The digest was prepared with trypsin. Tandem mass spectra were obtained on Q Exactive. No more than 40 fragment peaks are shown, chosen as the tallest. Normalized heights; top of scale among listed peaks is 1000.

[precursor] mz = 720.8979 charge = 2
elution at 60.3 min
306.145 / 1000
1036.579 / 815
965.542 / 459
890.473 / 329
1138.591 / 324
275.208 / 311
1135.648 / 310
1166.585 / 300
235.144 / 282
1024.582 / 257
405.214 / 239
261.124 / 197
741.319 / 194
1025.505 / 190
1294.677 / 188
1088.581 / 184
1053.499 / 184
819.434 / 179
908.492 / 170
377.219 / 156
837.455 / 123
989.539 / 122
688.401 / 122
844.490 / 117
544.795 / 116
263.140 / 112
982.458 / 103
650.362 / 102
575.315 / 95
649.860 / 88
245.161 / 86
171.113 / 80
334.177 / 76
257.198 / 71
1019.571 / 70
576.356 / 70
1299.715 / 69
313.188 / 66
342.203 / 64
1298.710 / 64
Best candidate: AAYVAGADLQALKK and a sodium ion in place of a proton (+21.982 Da), position not fixed by the fragments (prob. 90%)
Precursor neutral mass: 1439.781 Da
Peak annotations: y2 275.208, y9 965.542, y10 1036.579, y11 1135.648, y12 1298.710, y12^2 649.860, b3 306.145, b4 405.214, b8 741.319, b10 982.458, b11 1053.499, b12 1166.585, b13 1294.677, y2-H2O 257.198, a4 377.219, a11 1025.505, a12 1138.591, int VA 171.113, int YV-CO 235.144, int YV 263.140, int LQA 313.188, int AYV 334.177, y12^2 13C 650.362, y12 13C 1299.715